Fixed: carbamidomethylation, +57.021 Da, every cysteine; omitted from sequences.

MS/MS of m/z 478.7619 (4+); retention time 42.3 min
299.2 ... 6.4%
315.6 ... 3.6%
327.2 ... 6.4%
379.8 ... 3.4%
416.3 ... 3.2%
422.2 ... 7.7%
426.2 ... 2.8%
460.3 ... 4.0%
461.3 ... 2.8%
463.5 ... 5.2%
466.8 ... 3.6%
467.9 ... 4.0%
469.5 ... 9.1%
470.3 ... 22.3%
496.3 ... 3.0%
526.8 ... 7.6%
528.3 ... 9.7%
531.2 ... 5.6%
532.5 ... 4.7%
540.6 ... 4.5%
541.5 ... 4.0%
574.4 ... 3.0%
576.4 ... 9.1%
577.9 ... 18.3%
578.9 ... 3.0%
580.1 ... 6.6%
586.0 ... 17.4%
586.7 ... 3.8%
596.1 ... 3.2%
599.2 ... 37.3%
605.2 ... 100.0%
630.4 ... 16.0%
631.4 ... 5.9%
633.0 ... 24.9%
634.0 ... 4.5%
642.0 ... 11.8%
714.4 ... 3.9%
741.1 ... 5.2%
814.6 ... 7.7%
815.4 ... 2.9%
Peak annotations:
y(9)^2+ 528.3
y(5) 574.4
y(10)^2+ 577.9
y(15)^3+ 586.0
y(16)-H2O^3+ 599.2
b(11)^2+ or y(16)^3+ 605.2
b(6) 630.4
b(6) isotope 631.4
y(11)-H2O^2+ 633.0
y(11)^2+ 642.0
Top candidate: VGKFPTQVSHQESLVQK
Assignment confidence: secure, 99%
Modifications: none; Calculated monoisotopic mass: 1911.0214 Da; Bonds covered: 5 of 16; Stretches of unproven order: V1-G2, K3-T6, S9-E12, S13-K17

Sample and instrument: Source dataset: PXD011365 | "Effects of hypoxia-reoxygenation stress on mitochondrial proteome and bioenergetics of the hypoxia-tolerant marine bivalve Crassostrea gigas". Sample origin: Magallana gigas. Protein cleavage by trypsin. Fragmentation type: CID. MS2 resolution: low (0.5 m/z tolerance).